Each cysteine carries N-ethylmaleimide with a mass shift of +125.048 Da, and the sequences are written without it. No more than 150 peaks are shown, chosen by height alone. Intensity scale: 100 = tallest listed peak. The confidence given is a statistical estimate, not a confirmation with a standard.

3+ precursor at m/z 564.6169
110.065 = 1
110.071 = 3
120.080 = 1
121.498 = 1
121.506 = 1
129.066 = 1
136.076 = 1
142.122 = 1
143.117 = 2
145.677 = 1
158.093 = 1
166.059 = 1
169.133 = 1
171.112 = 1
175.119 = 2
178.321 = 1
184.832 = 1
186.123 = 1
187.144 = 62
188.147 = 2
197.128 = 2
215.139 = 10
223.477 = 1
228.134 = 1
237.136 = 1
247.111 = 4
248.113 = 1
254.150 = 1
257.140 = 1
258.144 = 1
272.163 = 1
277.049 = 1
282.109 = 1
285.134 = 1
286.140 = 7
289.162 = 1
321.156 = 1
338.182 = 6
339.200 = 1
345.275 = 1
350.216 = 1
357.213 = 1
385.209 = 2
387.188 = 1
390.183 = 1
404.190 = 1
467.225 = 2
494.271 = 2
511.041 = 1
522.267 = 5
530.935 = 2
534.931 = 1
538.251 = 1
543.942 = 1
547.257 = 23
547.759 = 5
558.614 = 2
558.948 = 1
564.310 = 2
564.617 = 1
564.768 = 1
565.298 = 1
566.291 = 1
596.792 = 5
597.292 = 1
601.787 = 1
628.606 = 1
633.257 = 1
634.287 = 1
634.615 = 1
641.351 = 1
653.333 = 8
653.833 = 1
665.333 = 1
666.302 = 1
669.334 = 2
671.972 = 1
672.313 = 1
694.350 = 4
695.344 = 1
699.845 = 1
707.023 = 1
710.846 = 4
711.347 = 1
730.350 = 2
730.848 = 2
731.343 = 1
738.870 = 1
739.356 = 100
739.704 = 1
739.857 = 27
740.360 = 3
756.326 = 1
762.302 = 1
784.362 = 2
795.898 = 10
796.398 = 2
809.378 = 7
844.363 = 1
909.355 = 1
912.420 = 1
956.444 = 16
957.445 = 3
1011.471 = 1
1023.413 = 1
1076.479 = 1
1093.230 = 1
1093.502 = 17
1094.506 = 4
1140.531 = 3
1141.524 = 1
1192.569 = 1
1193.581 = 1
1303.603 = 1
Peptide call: TLGDLVHFDQVEYR
Confidence in the match: 99%
Molecular formula: C76H114N20O24 | Calculated mass: 1690.8315 Da | Backbone bonds with an ion: 13 of 13 | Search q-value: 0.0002 | Precursor neutral mass: 1690.829 Da
Fragment ions: 175.119 (y1); 338.182 (y2); 467.225 (y3); 566.291 (y4); 694.350 (y5); 809.378 (y6); 956.444 (y7); 1093.502 (y8); 547.257 (y8++); 1192.569 (y9); 596.792 (y9++); 653.333 (y10++); 710.846 (y11++); 739.356 (y12++); 795.898 (y13++); 530.935 (y13+++); 215.139 (b2); 272.163 (b3); 387.188 (b4); 158.093 (y1-NH3); 321.156 (y2-NH3); 1076.479 (y8-NH3); 538.251 (y8-H2O++); 730.350 (y12-H2O++); 197.128 (b2-H2O); 254.150 (b3-H2O); 187.144 (a2); 558.614 (parent-H2O+++); 564.617 (parent+++); 143.117 (internal-LG-CO); 171.112 (internal-LG); 228.134 (internal-QV); 237.136 (internal-VH); 257.140 (internal-HF-CO); 285.134 (internal-HF); 286.140 (internal-LGD); 350.216 (internal-LVH); 385.209 (internal-GDLV); 110.071 (immonium H); 120.080 (immonium F); 136.076 (immonium Y); 188.147 (a2 isotope); 547.759 (y8++ isotope); 558.948 (parent-H2O+++ isotope); 597.292 (y9++ isotope); 653.833 (y10++ isotope); 711.347 (y11++ isotope); 730.848 (y12-H2O++ isotope); 739.857 (y12++ isotope); 740.360 (y12++ 2nd isotope); 796.398 (y13++ isotope); 957.445 (y7 isotope); 1094.506 (y8 isotope); 1193.581 (y9 isotope)

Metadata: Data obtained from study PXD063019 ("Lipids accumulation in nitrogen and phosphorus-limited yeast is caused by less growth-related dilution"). Organisms in this study: Yarrowia lipolytica and Rhodotorula toruloides. The sample: strain: IFO0880; material: cells; method: label-free data-dependent acquisition, Orbitrap Fusion Lumos. Proteins were cut into peptides with trypsin. Peptide fragmentation: HCD.